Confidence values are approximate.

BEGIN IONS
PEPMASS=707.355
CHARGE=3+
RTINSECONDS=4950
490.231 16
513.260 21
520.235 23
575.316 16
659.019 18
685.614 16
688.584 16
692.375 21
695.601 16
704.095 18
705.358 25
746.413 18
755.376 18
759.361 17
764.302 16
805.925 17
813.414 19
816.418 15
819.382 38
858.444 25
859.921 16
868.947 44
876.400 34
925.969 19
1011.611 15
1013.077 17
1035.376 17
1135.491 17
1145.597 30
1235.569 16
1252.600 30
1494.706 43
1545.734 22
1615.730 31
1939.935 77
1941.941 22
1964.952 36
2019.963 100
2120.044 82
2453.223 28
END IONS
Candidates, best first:
1. VGNIEIKDLM(+31.99)VGDEASELR (35%)
Precursor neutral mass: 2119.043 Da
Peak assignments:
513.26: b_5
575.32: y_5
819.38: y_7
859.92: y_15-H2O++
876.40: y_8
1145.60: b_10
1494.71: y_13
1545.73: b_14
2120.04: p

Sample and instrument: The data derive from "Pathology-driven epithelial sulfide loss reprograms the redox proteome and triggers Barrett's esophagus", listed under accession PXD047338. Sample: Homo sapiens. The sample: material: esophageal biopsy. The proteins were cleaved with trypsin. Instrument used: timsTOF Pro 2.